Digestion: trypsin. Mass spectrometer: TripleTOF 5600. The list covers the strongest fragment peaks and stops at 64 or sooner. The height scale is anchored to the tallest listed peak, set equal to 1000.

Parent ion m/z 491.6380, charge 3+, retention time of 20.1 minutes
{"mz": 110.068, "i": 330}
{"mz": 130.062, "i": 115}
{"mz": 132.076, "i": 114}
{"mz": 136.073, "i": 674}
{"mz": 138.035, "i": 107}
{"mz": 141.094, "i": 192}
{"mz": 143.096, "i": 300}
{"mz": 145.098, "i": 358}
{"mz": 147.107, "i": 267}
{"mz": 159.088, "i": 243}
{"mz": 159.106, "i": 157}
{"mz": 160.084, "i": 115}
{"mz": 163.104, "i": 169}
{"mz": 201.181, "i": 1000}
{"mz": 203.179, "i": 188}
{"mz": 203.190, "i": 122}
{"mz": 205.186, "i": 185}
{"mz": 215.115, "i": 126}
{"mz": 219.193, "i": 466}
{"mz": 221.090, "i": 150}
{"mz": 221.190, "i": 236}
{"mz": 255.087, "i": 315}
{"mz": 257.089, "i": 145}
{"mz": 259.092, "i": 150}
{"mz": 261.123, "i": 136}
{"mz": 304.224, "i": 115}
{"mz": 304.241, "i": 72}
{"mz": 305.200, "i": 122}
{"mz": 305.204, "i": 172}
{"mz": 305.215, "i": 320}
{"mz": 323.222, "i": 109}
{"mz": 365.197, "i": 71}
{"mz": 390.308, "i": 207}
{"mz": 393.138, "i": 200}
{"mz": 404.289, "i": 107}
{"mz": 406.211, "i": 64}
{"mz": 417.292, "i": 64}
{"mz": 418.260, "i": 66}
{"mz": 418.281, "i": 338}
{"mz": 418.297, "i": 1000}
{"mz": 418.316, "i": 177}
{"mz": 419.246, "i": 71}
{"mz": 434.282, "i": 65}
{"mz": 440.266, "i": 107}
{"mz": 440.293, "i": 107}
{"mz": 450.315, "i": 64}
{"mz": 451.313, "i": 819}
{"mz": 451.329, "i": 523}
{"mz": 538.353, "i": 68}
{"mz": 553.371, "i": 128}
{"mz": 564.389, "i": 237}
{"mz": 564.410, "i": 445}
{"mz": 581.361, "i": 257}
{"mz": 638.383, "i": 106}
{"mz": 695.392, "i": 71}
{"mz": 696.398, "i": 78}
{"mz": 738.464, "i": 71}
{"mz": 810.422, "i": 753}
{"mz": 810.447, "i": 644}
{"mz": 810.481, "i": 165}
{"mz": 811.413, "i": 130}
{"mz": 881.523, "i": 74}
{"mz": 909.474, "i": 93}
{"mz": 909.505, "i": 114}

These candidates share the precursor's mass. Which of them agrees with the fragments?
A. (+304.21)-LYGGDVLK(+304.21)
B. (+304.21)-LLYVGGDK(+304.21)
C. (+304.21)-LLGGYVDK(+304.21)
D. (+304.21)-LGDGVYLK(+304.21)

Answer A: (+304.21)-LYGGDVLK(+304.21). Matched b and y ions per candidate: 9 for A, 2 for B, 2 for C and 4 for D.

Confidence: 99%
Explained peaks: 136.07: Imm-Y, 305.22: whole tag, 390.31: a1, 393.14: internal-YGGD, 418.26: y5(2+), 418.30: b1, 451.31: y1, 553.37: a2, 564.41: y2, 581.36: b2, 638.38: b3, 695.39: b4, 810.42: b5, 909.51: b6